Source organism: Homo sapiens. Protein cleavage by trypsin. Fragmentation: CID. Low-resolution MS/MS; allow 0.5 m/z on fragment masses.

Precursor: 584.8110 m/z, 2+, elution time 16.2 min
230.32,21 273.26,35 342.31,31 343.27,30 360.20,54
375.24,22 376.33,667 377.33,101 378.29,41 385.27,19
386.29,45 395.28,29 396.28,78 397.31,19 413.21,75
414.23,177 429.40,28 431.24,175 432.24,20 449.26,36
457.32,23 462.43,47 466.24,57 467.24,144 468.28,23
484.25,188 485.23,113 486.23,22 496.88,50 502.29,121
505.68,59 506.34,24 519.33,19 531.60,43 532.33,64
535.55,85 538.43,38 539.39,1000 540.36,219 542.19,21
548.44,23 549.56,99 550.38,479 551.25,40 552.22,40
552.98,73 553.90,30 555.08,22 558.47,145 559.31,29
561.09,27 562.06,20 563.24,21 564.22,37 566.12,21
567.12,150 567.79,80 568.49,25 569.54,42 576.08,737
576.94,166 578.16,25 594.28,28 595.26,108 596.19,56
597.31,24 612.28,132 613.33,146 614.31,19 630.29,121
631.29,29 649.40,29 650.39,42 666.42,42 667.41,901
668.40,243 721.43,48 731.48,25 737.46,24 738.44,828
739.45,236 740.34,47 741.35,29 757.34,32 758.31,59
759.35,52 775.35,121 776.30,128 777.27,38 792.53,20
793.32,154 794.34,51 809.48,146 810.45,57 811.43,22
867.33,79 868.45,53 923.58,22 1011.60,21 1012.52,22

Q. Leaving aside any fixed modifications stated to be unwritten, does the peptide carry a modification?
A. Yep: a TMT 6/10/11-plex tag on K9.

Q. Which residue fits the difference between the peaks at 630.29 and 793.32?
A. It works out to 163.03, which fits tyrosine (Y) (residue mass 163.06).

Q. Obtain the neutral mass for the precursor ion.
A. 1167.607 Da, where the mass equals 2 times (m/z − 1.00728).

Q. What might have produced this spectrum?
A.
* TGSNAAQYK[+229.1629]: secure

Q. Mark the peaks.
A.
m/z 360.20: b4
m/z 376.33: y1
m/z 377.33: y1 13C
m/z 413.21: b5-H2O
m/z 414.23: b5-NH3
m/z 431.24: b5
m/z 432.24: b5 13C
m/z 484.25: b6-H2O
m/z 502.29: b6
m/z 539.39: y2
m/z 540.36: y2 13C
m/z 576.08: precursor-H2O²⁺
m/z 612.28: b7-H2O
m/z 613.33: b7-NH3
m/z 614.31: b7-NH3 13C
m/z 630.29: b7
m/z 631.29: b7 13C
m/z 649.40: y3-H2O
m/z 650.39: y3-NH3
m/z 667.41: y3
m/z 668.40: y3 13C
m/z 721.43: y4-NH3
m/z 738.44: y4
m/z 739.45: y4 13C
m/z 775.35: b8-H2O
m/z 776.30: b8-NH3
m/z 777.27: b8-NH3 13C
m/z 793.32: b8
m/z 794.34: b8 13C
m/z 809.48: y5
m/z 810.45: y5 13C
m/z 923.58: y6

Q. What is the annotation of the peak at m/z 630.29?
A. The ion b7 accounts for m/z 630.29: the first 7 residues (TGSNAAQ), charge 1+.

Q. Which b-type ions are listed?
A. b4, b5, b6, b7 and b8.

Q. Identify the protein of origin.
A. Actin filament-associated protein 1 (AFAP1, Q8N556), residues 546 to 554.